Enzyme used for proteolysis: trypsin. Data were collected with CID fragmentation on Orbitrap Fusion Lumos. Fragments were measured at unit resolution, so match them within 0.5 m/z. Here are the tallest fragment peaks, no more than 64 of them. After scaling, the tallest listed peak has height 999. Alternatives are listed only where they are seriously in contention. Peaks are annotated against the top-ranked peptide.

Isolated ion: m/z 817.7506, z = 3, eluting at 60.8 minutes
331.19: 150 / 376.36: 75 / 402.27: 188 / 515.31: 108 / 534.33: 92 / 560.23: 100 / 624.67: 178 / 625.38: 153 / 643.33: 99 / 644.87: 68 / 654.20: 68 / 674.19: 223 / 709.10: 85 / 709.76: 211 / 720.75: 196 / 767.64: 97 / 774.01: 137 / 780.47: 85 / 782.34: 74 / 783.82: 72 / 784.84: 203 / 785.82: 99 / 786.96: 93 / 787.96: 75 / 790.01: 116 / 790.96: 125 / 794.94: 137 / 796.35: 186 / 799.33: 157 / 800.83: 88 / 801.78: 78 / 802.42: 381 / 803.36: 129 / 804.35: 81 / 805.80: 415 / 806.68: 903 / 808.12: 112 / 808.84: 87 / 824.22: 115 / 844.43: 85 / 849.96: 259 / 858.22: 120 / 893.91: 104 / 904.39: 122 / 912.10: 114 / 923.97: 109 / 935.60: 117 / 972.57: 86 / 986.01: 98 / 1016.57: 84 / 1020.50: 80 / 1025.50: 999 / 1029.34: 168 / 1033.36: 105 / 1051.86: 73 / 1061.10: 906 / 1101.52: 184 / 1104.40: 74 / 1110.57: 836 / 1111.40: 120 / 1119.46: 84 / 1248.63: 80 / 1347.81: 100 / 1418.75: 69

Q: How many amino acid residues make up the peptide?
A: A total of 20 residues.

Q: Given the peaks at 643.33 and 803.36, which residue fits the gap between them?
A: Subtraction gives 160.03, which matches the residue mass of cysteine (C) with carbamidomethylation (160.03).

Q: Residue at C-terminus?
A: Arginine, i.e. R.

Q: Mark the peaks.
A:
331.19,y(3)
402.27,y(4)
515.31,y(5)
625.38,y(6)-H2O
643.33,y(6)
674.19,b(10)^2
709.76,b(11)^2
796.35,a(5)
803.36,y(7)
804.35,y(7) M+1
904.39,y(8) or b(6)-NH3
1020.50,b(7)
1025.50,b(16)^2
1033.36,y(9)
1051.86,b(17)-H2O^2
1061.10,b(17)^2
1101.52,b(8)-H2O or b(18)-H2O^2
1104.40,y(10)
1110.57,b(18)^2
1119.46,b(8)
1248.63,b(9)
1347.81,b(10)
1418.75,b(11)

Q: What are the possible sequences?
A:
1) (+229.16)-QYSTDPVVEVAETC(+57.02)QLAVGR (99%)

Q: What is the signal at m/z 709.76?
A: Ion: b(11)^2. m/z: 709.76. Corresponds to the first 11 residues (QYSTDPVVEVA), charge 2+.